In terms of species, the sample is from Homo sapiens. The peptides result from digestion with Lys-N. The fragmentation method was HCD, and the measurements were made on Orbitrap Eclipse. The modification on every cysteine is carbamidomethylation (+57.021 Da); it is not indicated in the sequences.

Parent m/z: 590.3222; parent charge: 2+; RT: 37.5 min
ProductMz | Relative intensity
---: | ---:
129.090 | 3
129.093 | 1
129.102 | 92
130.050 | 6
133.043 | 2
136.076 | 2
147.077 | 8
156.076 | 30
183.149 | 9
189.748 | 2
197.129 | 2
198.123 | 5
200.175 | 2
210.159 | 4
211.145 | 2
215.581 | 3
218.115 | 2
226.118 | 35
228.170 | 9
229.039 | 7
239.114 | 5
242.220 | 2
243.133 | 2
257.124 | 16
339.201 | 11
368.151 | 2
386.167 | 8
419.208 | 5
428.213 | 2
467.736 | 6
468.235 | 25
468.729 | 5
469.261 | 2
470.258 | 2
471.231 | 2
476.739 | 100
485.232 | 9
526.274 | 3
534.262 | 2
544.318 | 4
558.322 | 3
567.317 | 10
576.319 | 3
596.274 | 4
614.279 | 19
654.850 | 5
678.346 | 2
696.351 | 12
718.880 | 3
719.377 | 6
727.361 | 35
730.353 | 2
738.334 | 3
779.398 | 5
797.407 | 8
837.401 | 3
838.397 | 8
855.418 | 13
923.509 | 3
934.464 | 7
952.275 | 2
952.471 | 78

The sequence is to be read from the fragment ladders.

The precursor sits at m/z 590.3222 with charge 2+, so the neutral mass is 1178.630 Da.

Reading from the C-terminal end, the y series starts at water plus a proton (19.018):
y1 156.076: +137.058 = H
y2 257.124: +101.048 = T
y3 386.167: +129.043 = E
y4 485.232: +99.065 = V
y5 614.279: +129.047 = E
y6 727.361: +113.082 = L/I
y7 855.418: +128.057 = Q
y8 952.471: +97.053 = P
From the final y ion to the whole peptide (MH+): 227.17 = a gap, perhaps K + V

The b-ion series, read from the N-terminus, with a start of 1.007 (one proton):
b2 228.170: +227.163 = a gap, perhaps K + V
b? 923.509: +695.339 = residues left unassigned
Final b -> MH+ less water: 238.12 = a gap, perhaps H + T

That gives [gap 227.163]PQLEVETH; these steps do not settle the rest. L = Leu or Ile.

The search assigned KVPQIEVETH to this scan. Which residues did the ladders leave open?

- KV: calculated 227.163, observed 227.163
Calculated mass 1178.630 Da; observed 1178.630 Da.

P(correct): 0.99
Labelled peaks: 156.08 (y1) | 257.12 (y2) | 386.17 (y3) | 485.23 (y4) | 614.28 (y5) | 727.36 (y6) | 855.42 (y7) | 428.21 (y7++) | 952.47 (y8) | 476.74 (y8++) | 526.27 (y9++) | 228.17 (b2) | 923.51 (b8) | 239.11 (y2-H2O) | 837.40 (y7-H2O) | 838.40 (y7-NH3) | 419.21 (y7-H2O++) | 934.46 (y8-H2O) | 467.74 (y8-H2O++) | 210.16 (b2-H2O) | 211.15 (b2-NH3) | 339.20 (b6-H2O++) | 200.18 (a2) | 197.13 (int VP) | 198.12 (int PQ-CO) | 226.12 (int PQ) | 243.13 (int IE) | 470.26 (int QIEV) | 567.32 (int PQIEV) | 696.35 (int PQIEVE)